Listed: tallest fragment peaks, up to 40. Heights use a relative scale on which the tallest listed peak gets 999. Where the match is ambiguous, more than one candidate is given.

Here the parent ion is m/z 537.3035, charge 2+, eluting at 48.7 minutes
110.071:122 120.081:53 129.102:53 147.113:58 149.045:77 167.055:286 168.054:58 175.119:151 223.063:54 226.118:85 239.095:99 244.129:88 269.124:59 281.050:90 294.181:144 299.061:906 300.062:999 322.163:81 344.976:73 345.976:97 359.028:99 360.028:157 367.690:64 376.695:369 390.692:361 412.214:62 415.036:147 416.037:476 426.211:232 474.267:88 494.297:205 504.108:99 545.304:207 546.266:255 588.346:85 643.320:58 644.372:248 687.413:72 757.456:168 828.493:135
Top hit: TN[Deamidated]GLVAQTLR
How sure: 45%
Matched peaks: {"175.119": "y1", "588.346": "y5", "687.413": "y6"}

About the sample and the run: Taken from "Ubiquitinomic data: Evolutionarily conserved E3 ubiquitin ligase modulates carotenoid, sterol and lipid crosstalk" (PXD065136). Organism(s): Phaffia rhodozyma. Sample details: strain: CBS 6938; material: cells; time: 12 h culture; extract: K-ε-GG ubiquitin remnant peptide enrichment. The enzyme used for digestion was trypsin. The peptide ions were fragmented by HCD; the mass spectrometer was Q Exactive HF-X.